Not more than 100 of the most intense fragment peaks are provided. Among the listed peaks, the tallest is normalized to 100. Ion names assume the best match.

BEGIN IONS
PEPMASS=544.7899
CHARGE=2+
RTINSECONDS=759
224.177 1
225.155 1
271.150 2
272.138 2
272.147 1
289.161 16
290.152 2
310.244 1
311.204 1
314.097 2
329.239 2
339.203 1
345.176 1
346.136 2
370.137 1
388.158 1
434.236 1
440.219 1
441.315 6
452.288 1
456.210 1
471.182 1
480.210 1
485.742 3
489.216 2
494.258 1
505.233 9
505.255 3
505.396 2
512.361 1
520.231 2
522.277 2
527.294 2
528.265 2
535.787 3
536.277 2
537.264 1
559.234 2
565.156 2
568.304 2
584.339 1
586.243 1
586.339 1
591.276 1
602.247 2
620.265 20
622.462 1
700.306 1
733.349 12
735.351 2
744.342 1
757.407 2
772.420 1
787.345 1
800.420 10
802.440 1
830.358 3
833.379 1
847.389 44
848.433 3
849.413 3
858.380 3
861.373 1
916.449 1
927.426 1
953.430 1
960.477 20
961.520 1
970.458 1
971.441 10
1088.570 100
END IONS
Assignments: 289.16 [y(2)] | 505.23 [y(4)] | 620.27 [y(5)] | 733.35 [y(6)] | 847.39 [y(7)] | 960.48 [y(8)] | 584.34 [b(5)] | 800.42 [b(7)] | 271.15 [y(2)-18] | 272.14 [y(2)-17] | 602.25 [y(5)-18] | 830.36 [y(7)-17] | 224.18 [b(2)-18] | 225.16 [b(2)-17] | 339.20 [b(3)-17] | 452.29 [b(4)-17] | 772.42 [a(7)] | 535.79 [prec-18(2+)] | 536.28 [prec-17(2+)] | 1088.57 [prec]
Putative peptide: KINIDTDNR, probability 0.99
Mods: none; Formula: C44H77N15O17; Theoretical neutral mass: 1087.5622 Da; Precursor error: +2.8 ppm; Explained intensity: 73%; Bonds covered: 6 of 8; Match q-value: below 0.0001; Protein match: Fructose-1,6-bisphosphate aldolase (fbaA, Q578Z2)

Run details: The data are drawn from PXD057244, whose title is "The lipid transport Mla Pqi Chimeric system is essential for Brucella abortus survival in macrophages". The sample analysed here came from Brucella abortus. Peptides were generated by digestion with trypsin. Instrument = timsTOF Pro.